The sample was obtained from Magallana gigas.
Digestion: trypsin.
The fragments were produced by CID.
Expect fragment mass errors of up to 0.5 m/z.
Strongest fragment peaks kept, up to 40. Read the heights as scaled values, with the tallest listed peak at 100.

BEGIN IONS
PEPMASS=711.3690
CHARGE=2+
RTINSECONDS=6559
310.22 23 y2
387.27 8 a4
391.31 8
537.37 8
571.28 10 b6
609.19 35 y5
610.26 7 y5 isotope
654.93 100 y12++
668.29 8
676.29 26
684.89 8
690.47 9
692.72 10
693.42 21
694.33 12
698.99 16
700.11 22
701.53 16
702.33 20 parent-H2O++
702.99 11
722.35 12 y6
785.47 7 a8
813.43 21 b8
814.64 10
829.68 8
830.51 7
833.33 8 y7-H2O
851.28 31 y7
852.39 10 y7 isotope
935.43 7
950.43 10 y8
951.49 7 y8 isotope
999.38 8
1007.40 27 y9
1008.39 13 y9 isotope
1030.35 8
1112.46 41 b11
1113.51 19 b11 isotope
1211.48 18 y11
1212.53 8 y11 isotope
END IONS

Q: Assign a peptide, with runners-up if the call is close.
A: LPGFGVELPSDYK, probability 0.99

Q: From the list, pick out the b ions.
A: b6, b8 and b11.